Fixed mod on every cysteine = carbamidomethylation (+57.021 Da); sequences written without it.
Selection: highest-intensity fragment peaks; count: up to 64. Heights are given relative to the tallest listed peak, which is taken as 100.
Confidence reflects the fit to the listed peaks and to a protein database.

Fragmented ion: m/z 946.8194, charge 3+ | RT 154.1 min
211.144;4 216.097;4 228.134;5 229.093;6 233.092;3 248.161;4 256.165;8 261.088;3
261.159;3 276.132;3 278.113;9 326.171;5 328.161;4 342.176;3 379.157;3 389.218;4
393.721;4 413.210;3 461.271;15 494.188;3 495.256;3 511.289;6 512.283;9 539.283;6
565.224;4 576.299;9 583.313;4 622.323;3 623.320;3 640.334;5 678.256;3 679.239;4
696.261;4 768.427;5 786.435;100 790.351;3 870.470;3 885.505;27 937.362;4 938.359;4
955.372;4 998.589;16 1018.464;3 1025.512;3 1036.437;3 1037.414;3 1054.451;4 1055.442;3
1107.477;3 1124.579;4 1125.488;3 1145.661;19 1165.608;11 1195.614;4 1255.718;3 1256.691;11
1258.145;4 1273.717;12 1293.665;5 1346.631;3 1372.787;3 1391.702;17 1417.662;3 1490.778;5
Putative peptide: YNTDAMSTAVALNNVQFLVPIDGGVTK
Probability: 0.99
PTMs: none
Error: +3.3 ppm
Share of listed intensity explained: 71%
Cleavages seen: 16 of 26
Protein match: SH3-containing GRB2-like protein 3-interacting protein 1 (Sgip1, Q8VD37)
Position in protein: 687-713
Protein's organism: Mus musculus
Order not shown by the fragments: Y1-N2, S7-V10, L12-N14, P20-I21, G23-V25, T26-K27
Fragment matches: {"y2": 248.16, "y5": 461.27, "y6": 576.30, "y8": 786.44, "y8 2+": 393.72, "y9": 885.51, "y10": 998.59, "y11": 1145.66, "y12": 1273.72, "y13": 1372.79, "b2": 278.11, "b3": 379.16, "b4": 494.19, "b5": 565.22, "b6": 696.26, "b10": 1054.45, "b11": 1125.49, "y8-H2O": 768.43, "y12-NH3": 1256.69, "b2-NH3": 261.09, "b6-H2O": 678.26, "b6-NH3": 679.24, "b9-NH3": 938.36, "b10-H2O": 1036.44, "b11-H2O": 1107.48, "internal PI": 211.14, "internal NT": 216.10, "internal LN": 228.13, "internal NN": 229.09, "internal FL": 261.16, "internal QF": 276.13, "internal PID": 326.17, "internal NNV": 328.16, "internal LNN": 342.18, "internal QFL": 389.22, "internal PIDGGV": 539.28}

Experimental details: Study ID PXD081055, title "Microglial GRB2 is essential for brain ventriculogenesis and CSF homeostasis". The sample under study is from Mus musculus. Experimental condition: material: whole brain; genotype: wild type (Grb2 fl/fl control). Proteolysis was carried out with trypsin. Fragmentation by HCD; spectra measured on Q Exactive Plus.